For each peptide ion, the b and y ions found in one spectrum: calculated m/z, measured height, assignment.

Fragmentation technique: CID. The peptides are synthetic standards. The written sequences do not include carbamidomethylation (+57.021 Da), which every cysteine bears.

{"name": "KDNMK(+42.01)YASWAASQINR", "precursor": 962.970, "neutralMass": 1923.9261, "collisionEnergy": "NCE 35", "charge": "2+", "peaks": [[289.162, 30, "y2"], [358.172, 20, "b3"], [402.246, 50, "y3"], [489.213, 40, "b4"], [530.305, 100, "y4"], [583.769, 30, "b9(2+)"], [617.337, 360, "y5"], [619.287, 10, "b10(2+)"], [633.815, 20, "y11(2+)"], [654.806, 10, "b11(2+)"], [659.318, 190, "b5"], [688.374, 430, "y6"], [698.322, 10, "b12(2+)"], [718.868, 20, "y12(2+)"], [759.411, 610, "y7"], [762.351, 20, "b13(2+)"], [822.381, 240, "b6"], [841.409, 20, "y14(2+)"], [875.914, 70, "b15(2+)"], [893.419, 300, "b7"], [898.923, 130, "y15(2+)"], [945.490, 770, "y8"], [980.451, 120, "b8"], [1032.522, 790, "y9"], [1103.559, 850, "y10"], [1166.530, 210, "b9"], [1237.567, 210, "b10"], [1266.623, 1000, "y11"], [1308.604, 170, "b11"], [1395.636, 50, "b12"], [1436.728, 340, "y12"], [1523.695, 70, "b13"], [1567.769, 80, "y13"], [1636.779, 80, "b14"], [1681.812, 110, "y14"], [1750.822, 80, "b15"], [1796.839, 130, "y15"]]}

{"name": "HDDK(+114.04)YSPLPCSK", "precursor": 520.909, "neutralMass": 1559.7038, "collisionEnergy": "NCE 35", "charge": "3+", "peaks": [[234.145, 10, "y2"], [246.118, 20, "y4(2+)"], [253.093, 30, "b2"], [302.660, 20, "y5(2+)"], [305.633, 20, "b4(2+)"], [351.186, 340, "y6(2+)"], [368.120, 60, "b3"], [387.164, 210, "b5(2+)"], [394.702, 270, "y7(2+)"], [430.680, 500, "b6(2+)"], [476.234, 60, "y8(2+)"], [479.207, 90, "b7(2+)"], [491.228, 680, "y4"], [535.749, 230, "b8(2+)"], [584.275, 10, "b9(2+)"], [597.303, 60, "y9(2+)"], [604.312, 80, "y5"], [610.258, 90, "b4"], [654.816, 20, "y10(2+)"], [664.290, 30, "b10(2+)"], [701.365, 1000, "y6"], [707.806, 40, "b11(2+)"], [712.330, 20, "y11(2+)"], [773.321, 160, "b5"], [788.397, 160, "y7"], [860.353, 170, "b6"]]}

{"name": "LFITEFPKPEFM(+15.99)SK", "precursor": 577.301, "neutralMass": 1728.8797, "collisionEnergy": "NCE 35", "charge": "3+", "peaks": [[261.160, 110, "b2"], [374.244, 20, "b3"], [490.250, 30, "y8(2+)"], [563.784, 50, "y9(2+)"], [628.305, 40, "y10(2+)"], [678.829, 150, "y11(2+)"], [735.371, 1000, "y12(2+)"], [808.905, 90, "y13(2+)"]]}

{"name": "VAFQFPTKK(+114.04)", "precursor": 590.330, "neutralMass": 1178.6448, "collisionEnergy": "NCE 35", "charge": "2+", "peaks": [[171.113, 10, "b2"], [261.156, 30, "y1"], [294.179, 10, "y4(2+)"], [318.181, 90, "b3"], [367.713, 10, "y5(2+)"], [389.251, 130, "y2"], [431.743, 40, "y6(2+)"], [446.240, 170, "b4"], [460.255, 40, "b8(2+)"], [490.298, 70, "y3"], [505.277, 1000, "y7(2+)"], [540.795, 220, "y8(2+)"], [690.361, 40, "b6"], [734.420, 800, "y5"], [791.409, 10, "b7"], [862.478, 210, "y6"], [919.504, 40, "b8"], [1009.547, 120, "y7"]]}

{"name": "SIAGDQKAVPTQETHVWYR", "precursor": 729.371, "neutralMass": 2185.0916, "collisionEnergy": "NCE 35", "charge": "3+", "peaks": [[272.160, 20, "b3"], [338.182, 40, "y2"], [380.698, 50, "y5(2+)"], [431.222, 60, "y6(2+)"], [444.209, 30, "b5"], [524.262, 200, "y3"], [559.773, 30, "y8(2+)"], [572.267, 20, "b6"], [610.296, 30, "y9(2+)"], [623.330, 180, "y4"], [658.823, 740, "y10(2+)"], [663.338, 970, "b13(2+)"], [700.362, 110, "b7"], [708.357, 180, "y11(2+)"], [713.862, 20, "b14(2+)"], [743.875, 100, "y12(2+)"], [760.389, 150, "y5"], [771.400, 70, "b8"], [782.392, 100, "b15(2+)"], [807.923, 150, "y13(2+)"], [831.926, 150, "b16(2+)"], [861.437, 130, "y6"], [870.468, 380, "b9"], [871.952, 250, "y14(2+)"], [924.966, 50, "b17(2+)"], [929.466, 60, "y15(2+)"], [957.977, 320, "y16(2+)"], [990.479, 100, "y7"], [993.495, 1000, "y17(2+)"], [1006.497, 50, "b18(2+)"], [1068.568, 20, "b11"], [1118.538, 40, "y8"], [1196.627, 10, "b12"], [1219.585, 30, "y9"], [1316.638, 180, "y10"], [1325.670, 20, "b13"], [1415.707, 20, "y11"], [1426.717, 20, "b14"]]}

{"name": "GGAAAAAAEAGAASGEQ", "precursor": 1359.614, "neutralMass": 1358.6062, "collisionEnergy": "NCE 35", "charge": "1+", "peaks": [[470.236, 30, "b7"], [491.210, 50, "y5"], [541.273, 70, "b8"], [619.268, 40, "y7"], [670.315, 220, "b9"], [690.305, 230, "y8"], [741.353, 380, "b10"], [798.374, 290, "b11"], [819.348, 150, "y9"], [869.411, 750, "b12"], [890.385, 160, "y10"], [940.448, 720, "b13"], [961.422, 150, "y11"], [1027.480, 440, "b14"], [1032.459, 120, "y12"], [1084.502, 120, "b15"], [1103.496, 80, "y13"], [1174.533, 40, "y14"], [1213.544, 1000, "b16"], [1245.571, 20, "y15"]]}

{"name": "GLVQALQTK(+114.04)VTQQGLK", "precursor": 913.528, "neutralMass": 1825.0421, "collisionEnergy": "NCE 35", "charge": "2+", "peaks": [[270.181, 30, "b3"], [317.218, 170, "y3"], [398.240, 30, "b4"], [445.277, 240, "y4"], [469.277, 170, "b5"], [508.298, 30, "y8(2+)"], [527.306, 20, "b9(2+)"], [558.822, 10, "y9(2+)"], [573.336, 190, "y5"], [576.840, 20, "b10(2+)"], [582.361, 340, "b6"], [622.852, 30, "y10(2+)"], [627.364, 50, "b11(2+)"], [674.383, 1000, "y6"], [679.394, 60, "y11(2+)"], [691.394, 40, "b12(2+)"], [710.420, 220, "b7"], [714.912, 150, "y12(2+)"], [755.423, 60, "b13(2+)"], [773.452, 650, "y7"], [778.941, 250, "y13(2+)"], [783.934, 70, "b14(2+)"], [811.467, 190, "b8"], [828.476, 510, "y14(2+)"], [840.476, 130, "b15(2+)"], [885.018, 150, "y15(2+)"], [1015.589, 470, "y8"], [1053.605, 190, "b9"], [1116.637, 1000, "y9"], [1152.674, 380, "b10"], [1244.696, 680, "y10"], [1253.721, 240, "b11"], [1357.780, 450, "y11"], [1381.780, 160, "b12"], [1428.817, 240, "y12"], [1509.838, 150, "b13"], [1556.875, 30, "y13"], [1566.860, 170, "b14"], [1679.944, 90, "b15"]]}

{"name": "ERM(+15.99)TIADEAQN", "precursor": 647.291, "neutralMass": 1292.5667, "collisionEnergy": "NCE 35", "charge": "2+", "peaks": [[261.119, 69, "y2"], [286.151, 17, "b2"], [332.156, 121, "y3"], [417.195, 34, "b7(2+)"], [433.186, 52, "b3"], [461.199, 86, "y4"], [481.716, 86, "b8(2+)"], [517.235, 379, "b9(2+)"], [534.234, 155, "b4"], [576.226, 259, "y5"], [581.264, 1000, "b10(2+)"], [582.769, 34, "y10(2+)"], [647.263, 69, "y6"], [647.318, 34, "b5"], [718.355, 276, "b6"], [760.347, 34, "y7"], [833.382, 259, "b7"], [861.395, 34, "y8"], [962.425, 276, "b8"], [1008.430, 34, "y9"], [1033.462, 362, "b9"], [1161.521, 34, "b10"]]}

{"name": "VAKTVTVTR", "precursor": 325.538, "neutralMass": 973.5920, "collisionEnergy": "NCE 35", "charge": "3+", "peaks": [[171.113, 120, "b2"], [175.119, 30, "y1"], [188.121, 30, "y3(2+)"], [238.645, 110, "y4(2+)"], [250.166, 90, "b5(2+)"], [276.167, 160, "y2"], [299.208, 60, "b3"], [300.689, 100, "b6(2+)"], [350.224, 30, "b7(2+)"], [375.235, 230, "y3"], [400.255, 20, "b4"], [402.751, 1000, "y7(2+)"], [438.269, 310, "y8(2+)"], [476.283, 70, "y4"], [499.324, 60, "b5"], [600.372, 30, "b6"]]}

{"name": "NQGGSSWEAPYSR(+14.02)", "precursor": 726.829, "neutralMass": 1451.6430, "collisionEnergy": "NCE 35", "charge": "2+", "peaks": [[243.109, 110, "b2"], [276.167, 20, "y2"], [300.130, 30, "b3"], [357.152, 40, "b4"], [439.230, 30, "y3"], [444.184, 50, "b5"], [461.725, 20, "y7(2+)"], [531.216, 40, "b6"], [536.283, 1000, "y4"], [605.778, 30, "y11(2+)"], [607.320, 680, "y5"], [669.807, 90, "y12(2+)"], [717.295, 390, "b7"], [736.362, 390, "y6"], [846.338, 150, "b8"], [917.375, 210, "b9"], [922.442, 310, "y7"], [1009.474, 260, "y8"], [1096.506, 120, "y9"], [1153.527, 120, "y10"], [1177.491, 20, "b11"], [1210.549, 540, "y11"], [1264.523, 30, "b12"]]}

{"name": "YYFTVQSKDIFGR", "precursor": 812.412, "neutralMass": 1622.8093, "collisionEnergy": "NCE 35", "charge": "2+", "peaks": [[232.140, 10, "y2"], [327.134, 200, "b2"], [379.209, 160, "y3"], [411.727, 30, "y7(2+)"], [474.202, 100, "b3"], [475.756, 20, "y8(2+)"], [492.293, 610, "y4"], [509.256, 100, "b8(2+)"], [525.291, 80, "y9(2+)"], [566.769, 20, "b9(2+)"], [575.250, 60, "b4"], [575.814, 290, "y10(2+)"], [607.320, 340, "y5"], [649.349, 1000, "y11(2+)"], [674.318, 60, "b5"], [725.356, 20, "b12(2+)"], [730.880, 280, "y12(2+)"], [735.415, 240, "y6"], [802.377, 50, "b6"], [822.447, 650, "y7"], [889.409, 40, "b7"], [950.505, 920, "y8"], [1017.504, 40, "b8"], [1049.574, 460, "y9"], [1132.531, 400, "b9"], [1150.621, 500, "y10"], [1245.615, 120, "b10"], [1297.690, 290, "y11"], [1392.683, 60, "b11"], [1449.705, 20, "b12"]]}

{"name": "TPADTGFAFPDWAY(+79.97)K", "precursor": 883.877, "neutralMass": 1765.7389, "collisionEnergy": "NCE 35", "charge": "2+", "peaks": [[270.145, 20, "b3"], [385.172, 110, "b4"], [390.142, 90, "y2"], [461.180, 120, "y3"], [486.219, 50, "b5"], [543.241, 30, "b6"], [647.259, 270, "y4"], [690.309, 80, "b7"], [691.794, 30, "y11(2+)"], [749.308, 20, "y12(2+)"], [761.346, 170, "b8"], [762.286, 130, "y5"], [784.826, 40, "y13(2+)"], [833.353, 130, "y14(2+)"], [859.339, 1000, "y6"], [908.415, 220, "b9"], [1005.468, 20, "b10"], [1006.407, 460, "y7"], [1077.444, 350, "y8"], [1120.495, 120, "b11"], [1224.513, 130, "y9"], [1281.534, 200, "y10"], [1306.574, 50, "b12"], [1377.611, 40, "b13"], [1382.582, 150, "y11"], [1497.609, 60, "y12"], [1568.646, 20, "y13"], [1620.641, 30, "b14"]]}

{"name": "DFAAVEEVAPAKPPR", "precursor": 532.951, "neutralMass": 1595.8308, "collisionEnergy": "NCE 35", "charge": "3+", "peaks": [[175.119, 10, "y1"], [263.103, 160, "b2"], [333.208, 100, "y6(2+)"], [334.140, 160, "b3"], [369.224, 130, "y3"], [405.177, 130, "b4"], [418.261, 40, "y8(2+)"], [482.782, 70, "y9(2+)"], [504.245, 140, "b5"], [547.304, 440, "y10(2+)"], [596.838, 560, "y11(2+)"], [632.356, 570, "y12(2+)"], [667.875, 1000, "y13(2+)"], [861.399, 30, "b8"], [932.436, 30, "b9"]]}

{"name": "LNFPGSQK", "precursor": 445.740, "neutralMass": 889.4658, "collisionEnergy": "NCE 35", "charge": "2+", "peaks": [[147.113, 30, "y1"], [228.134, 640, "b2"], [258.642, 30, "y5(2+)"], [275.171, 10, "y2"], [332.177, 80, "y6(2+)"], [362.203, 20, "y3"], [375.203, 440, "b3"], [389.198, 30, "y7(2+)"], [419.225, 120, "y4"], [516.278, 1000, "y5"], [529.277, 10, "b5"], [616.309, 10, "b6"], [663.346, 970, "y6"], [744.367, 30, "b7"], [777.389, 100, "y7"]]}